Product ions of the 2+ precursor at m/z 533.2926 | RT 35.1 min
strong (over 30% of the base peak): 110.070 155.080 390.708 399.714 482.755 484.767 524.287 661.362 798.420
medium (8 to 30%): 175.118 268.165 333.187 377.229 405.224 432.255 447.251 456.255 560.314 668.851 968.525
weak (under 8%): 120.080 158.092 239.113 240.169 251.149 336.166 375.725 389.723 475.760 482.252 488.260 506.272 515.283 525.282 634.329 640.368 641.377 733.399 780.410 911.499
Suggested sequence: PGIHTQVSAR 99%
Elemental formula: C45H76N16O14; Monoisotopic mass: 1064.5727 Da; Precursor mass error: -1.9 ppm; Bonds covered: 8 of 9; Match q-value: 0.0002; Measured neutral mass: 1064.571 Da; Specificity: one end was not made by the enzyme; Residues whose order the peaks leave open: S8-A9
Peaks accounted for: {"immonium H": 110.07, "b2": 155.08, "y1-NH3": 158.09, "y1": 175.12, "int. HT": 239.11, "a3": 240.17, "int. IH": 251.15, "b3": 268.17, "y3": 333.19, "a4": 377.23, "y7-H2O(2+)": 390.71, "y7(2+)": 399.71, "b4": 405.22, "y4": 432.26, "y8-H2O(2+)": 447.25, "y8(2+)": 456.26, "y9-H2O(2+)": 475.76, "y9(2+)": 484.77, "b5-H2O": 488.26, "b5": 506.27, "p-H2O(2+)": 524.29, "y5": 560.31, "b6": 634.33, "y6": 661.36, "b7": 733.40, "y7-H2O": 780.41, "y7": 798.42, "y8": 911.50, "y9": 968.53}

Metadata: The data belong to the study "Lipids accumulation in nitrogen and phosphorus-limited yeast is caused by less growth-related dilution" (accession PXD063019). Species listed for the study: Yarrowia lipolytica and Rhodotorula toruloides. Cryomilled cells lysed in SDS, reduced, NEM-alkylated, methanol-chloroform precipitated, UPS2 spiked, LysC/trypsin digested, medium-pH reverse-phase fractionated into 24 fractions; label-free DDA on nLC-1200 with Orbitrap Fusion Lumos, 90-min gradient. Experimental condition: strain: IFO0880; material: cells; method: label-free data-dependent acquisition, Orbitrap Fusion Lumos. The peptides result from digestion with trypsin. Fragmentation by HCD.